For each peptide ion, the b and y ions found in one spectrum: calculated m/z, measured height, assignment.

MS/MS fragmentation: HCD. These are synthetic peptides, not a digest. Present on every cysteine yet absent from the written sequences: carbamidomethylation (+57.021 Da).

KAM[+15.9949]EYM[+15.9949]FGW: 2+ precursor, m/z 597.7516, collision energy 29
* mz:200.14 ab:20 [b2]
* mz:205.10 ab:999 [y1]
* mz:262.12 ab:860 [y2]
* mz:320.14 ab:67 [b5(2+)]
* mz:347.17 ab:84 [b3]
* mz:393.66 ab:430 [b6(2+)]
* mz:409.19 ab:210 [y3]
* mz:467.20 ab:20 [b7(2+)]
* mz:476.22 ab:77 [b4]
* mz:495.71 ab:61 [b8(2+)]
* mz:556.22 ab:58 [y4]
* mz:639.28 ab:275 [b5]
* mz:719.29 ab:9 [y5]
* mz:786.32 ab:558 [b6]
* mz:933.38 ab:284 [b7]
* mz:990.41 ab:467 [b8]

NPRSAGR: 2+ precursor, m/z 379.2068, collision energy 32
* mz:175.12 ab:533 [y1]
* mz:212.10 ab:62 [b2]
* mz:232.14 ab:256 [y2]
* mz:273.66 ab:148 [y5(2+)]
* mz:303.18 ab:178 [y3]
* mz:322.19 ab:415 [y6(2+)]
* mz:368.20 ab:76 [b3]
* mz:390.21 ab:999 [y4]
* mz:455.24 ab:46 [b4]
* mz:526.27 ab:91 [b5]
* mz:583.29 ab:234 [b6]

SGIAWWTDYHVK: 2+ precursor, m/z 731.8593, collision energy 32
* mz:145.06 ab:39 [b2]
* mz:147.11 ab:161 [y1]
* mz:246.18 ab:73 [y2]
* mz:258.14 ab:717 [b3]
* mz:329.18 ab:275 [b4]
* mz:383.24 ab:226 [y3]
* mz:515.26 ab:122 [b5]
* mz:546.30 ab:284 [y4]
* mz:661.33 ab:101 [y5]
* mz:762.38 ab:509 [y6]
* mz:948.46 ab:999 [y7]
* mz:1134.54 ab:585 [y8]
* mz:1205.57 ab:392 [y9]